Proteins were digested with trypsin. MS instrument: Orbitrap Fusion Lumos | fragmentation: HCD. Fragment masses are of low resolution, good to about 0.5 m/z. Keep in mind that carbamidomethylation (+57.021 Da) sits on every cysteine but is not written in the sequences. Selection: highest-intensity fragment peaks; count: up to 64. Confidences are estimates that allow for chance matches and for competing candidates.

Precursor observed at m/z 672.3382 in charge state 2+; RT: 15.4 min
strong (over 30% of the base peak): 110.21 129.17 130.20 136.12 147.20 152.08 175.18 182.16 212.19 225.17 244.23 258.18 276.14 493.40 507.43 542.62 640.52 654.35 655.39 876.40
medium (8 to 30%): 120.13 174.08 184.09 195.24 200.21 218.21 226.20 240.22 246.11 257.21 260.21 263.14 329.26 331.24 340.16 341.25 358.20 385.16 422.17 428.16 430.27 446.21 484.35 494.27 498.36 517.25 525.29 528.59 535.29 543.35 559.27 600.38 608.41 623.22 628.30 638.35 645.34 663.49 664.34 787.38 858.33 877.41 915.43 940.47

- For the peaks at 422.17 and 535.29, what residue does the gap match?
  The residue matching the gap of 113.12 is leucine or isoleucine (L/I), residue mass 113.08.

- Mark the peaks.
  120.13 = a1; 129.17 = y1-H2O; 136.12 = imm. Y; 147.20 = y1; 257.21 = y2-H2O; 258.18 = b2-H2O or y2-NH3; 276.14 = b2; 422.17 = y3; 517.25 = y4-H2O; 535.29 = y4; 663.49 = prec-H2O 2+; 940.47 = y7

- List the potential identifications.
  M(ox)KQYLELM(ox)QK
Assignment confidence: very high